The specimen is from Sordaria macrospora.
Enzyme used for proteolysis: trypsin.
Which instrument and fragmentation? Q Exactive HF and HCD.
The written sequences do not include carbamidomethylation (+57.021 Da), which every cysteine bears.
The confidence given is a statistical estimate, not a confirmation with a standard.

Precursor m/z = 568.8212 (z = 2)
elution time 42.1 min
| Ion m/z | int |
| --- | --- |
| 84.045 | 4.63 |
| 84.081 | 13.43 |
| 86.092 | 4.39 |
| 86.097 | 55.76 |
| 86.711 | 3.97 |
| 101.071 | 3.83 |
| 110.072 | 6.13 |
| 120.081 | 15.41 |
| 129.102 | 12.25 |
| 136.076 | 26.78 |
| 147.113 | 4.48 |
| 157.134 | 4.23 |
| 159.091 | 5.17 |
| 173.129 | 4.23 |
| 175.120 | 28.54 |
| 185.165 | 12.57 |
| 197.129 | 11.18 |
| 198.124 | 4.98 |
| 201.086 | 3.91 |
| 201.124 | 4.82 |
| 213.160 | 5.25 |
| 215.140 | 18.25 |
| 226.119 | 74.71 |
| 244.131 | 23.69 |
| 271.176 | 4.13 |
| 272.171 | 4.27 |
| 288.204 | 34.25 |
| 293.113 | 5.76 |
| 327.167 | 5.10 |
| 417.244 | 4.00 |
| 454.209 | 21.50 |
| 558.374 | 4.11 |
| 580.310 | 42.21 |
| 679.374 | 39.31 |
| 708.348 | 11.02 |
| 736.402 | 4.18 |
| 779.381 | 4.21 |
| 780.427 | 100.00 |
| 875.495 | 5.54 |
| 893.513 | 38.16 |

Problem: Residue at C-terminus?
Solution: Arginine, symbol R.

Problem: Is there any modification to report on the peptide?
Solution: No modifications to list.

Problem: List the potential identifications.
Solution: GSVLTVYELR
Certainty: near certain, 99%

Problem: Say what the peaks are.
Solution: E-H2O immonium 84.05, L/I immonium 86.10, Y immonium 136.08, int TV-CO 173.13, y1 175.12, int VL-CO 185.17, int LT-H2O 197.13, int TV 201.12, int VL 213.16, int LT 215.14, b3-H2O 226.12, b3 244.13, y2-NH3 271.18, y2 288.20, int YE 293.11, y3 417.24, y4 580.31, y5 679.37, y6 780.43, y7-H2O 875.50, y7 893.51

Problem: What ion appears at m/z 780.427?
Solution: m/z 780.427 = y6; the last 6 residues (TVYELR), charge 1+.

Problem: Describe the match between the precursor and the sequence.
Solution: Theory gives m/z 568.8191; the error is then +3.6 ppm.

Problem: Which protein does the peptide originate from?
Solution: ESCRT-II complex subunit VPS25 (SMACR_06323, A0A8S9A217), residues 179 to 188.